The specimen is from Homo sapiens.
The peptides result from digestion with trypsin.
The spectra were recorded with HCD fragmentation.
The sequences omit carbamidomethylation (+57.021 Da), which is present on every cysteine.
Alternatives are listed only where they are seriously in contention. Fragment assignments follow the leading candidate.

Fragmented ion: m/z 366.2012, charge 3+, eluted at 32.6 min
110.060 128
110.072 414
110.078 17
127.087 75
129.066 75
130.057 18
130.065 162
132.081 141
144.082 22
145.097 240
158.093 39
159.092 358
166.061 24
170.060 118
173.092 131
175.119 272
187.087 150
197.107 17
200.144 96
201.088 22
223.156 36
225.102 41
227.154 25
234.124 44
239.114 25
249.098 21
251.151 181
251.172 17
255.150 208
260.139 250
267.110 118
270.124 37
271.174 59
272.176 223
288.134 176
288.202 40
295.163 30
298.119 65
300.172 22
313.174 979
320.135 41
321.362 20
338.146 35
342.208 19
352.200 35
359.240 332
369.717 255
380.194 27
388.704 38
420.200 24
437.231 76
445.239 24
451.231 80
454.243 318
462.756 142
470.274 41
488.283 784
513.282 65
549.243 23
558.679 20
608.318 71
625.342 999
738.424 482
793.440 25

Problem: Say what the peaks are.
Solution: 175.119 -> y1 +R; 288.202 -> y2 +L; 359.240 -> y3 +A; 488.283 -> y4 +Q[+0.9840]; 625.342 -> y5 +H; 313.174 -> y5(2+); 738.424 -> y6 +L; 369.717 -> y6(2+); 462.756 -> y7(2+) +W; 513.282 -> y8(2+) +T; 173.092 -> b2 +AT; 158.093 -> y1-17; 271.174 -> y2-17; 470.274 -> y4-18; 608.318 -> y5-17; 454.243 -> b4-18; 145.097 -> a2; 201.088 -> internal Q[+0.9840]A; 223.156 -> internal LH-28; 239.114 -> internal HQ[+0.9840]-28; 251.151 -> internal LH; 260.139 -> internal TW-28; 267.110 -> internal HQ[+0.9840]; 270.124 -> internal TW-18; 272.176 -> internal WL-28; 288.134 -> internal TW; 300.172 -> internal WL; 338.146 -> internal HQ[+0.9840]A; 380.194 -> internal LHQ[+0.9840]; 437.231 -> internal WLH; 451.231 -> internal LHQ[+0.9840]A; 110.072 -> immonium H; 159.092 -> immonium W

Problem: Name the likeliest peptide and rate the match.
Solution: ATWLHQ[+0.9840]ALR, high

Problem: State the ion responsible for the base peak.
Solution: m/z 625.342 is due to y5, that is, the last 5 residues (HQALR), charge 1+.

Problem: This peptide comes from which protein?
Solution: C-terminal-binding protein 1 (CTBP1, Q13363), residues 143 to 151.

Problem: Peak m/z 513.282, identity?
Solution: The signal at m/z 513.282 is annotated y8(2+): the last 8 residues (TWLHQALR), charge 2+.